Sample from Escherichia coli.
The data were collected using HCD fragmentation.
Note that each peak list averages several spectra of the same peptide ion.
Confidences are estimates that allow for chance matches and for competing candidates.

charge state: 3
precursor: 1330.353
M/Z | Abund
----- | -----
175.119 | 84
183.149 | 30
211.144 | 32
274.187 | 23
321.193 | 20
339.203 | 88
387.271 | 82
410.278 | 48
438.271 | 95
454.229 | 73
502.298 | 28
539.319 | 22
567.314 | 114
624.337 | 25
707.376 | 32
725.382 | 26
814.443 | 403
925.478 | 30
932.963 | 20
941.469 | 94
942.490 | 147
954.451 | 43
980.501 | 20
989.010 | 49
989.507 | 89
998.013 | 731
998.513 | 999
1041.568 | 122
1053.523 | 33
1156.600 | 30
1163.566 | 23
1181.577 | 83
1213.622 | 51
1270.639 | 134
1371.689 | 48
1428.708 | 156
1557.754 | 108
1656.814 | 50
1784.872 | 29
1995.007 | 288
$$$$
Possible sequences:
1) SAGIN(deam)AGQLRTDINQALNRLPQVEGTGGDVQPSQDLVR (0.40)
2) SAGINAGQLRTDINQALN(deam)RLPQVEGTGGDVQPSQDLVR (0.25)
3) SAGINAGQLRTDIN(deam)QALNRLPQVEGTGGDVQPSQDLVR (0.25)
The fragments leave the site open.
From protein: Chaperone protein ClpB (clpB, P63284) | Species: Escherichia coli
Peak annotations under the best match:
y1	175.119
y2	274.187
y3	387.271
y4	502.298
y7	814.443
y8	942.490
y9	1041.568
y10	1156.600
y11	1213.622
y12	1270.639
y13	1371.689
y14	1428.708
y15	1557.754
y16	1656.814
y17	1784.872
y18++	941.469
b19++	998.013
y8-NH3	925.478
y18-NH3++	932.963
b11-NH3	1053.523
b19-H2O++	989.010
b19-NH3++	989.507
precursor++	1995.007
internal-LP-CO	183.149
internal-LP	211.144
internal-LPQ	339.203
internal-LPQV	438.271
internal-PQVE	454.229
b19++ M+1	998.513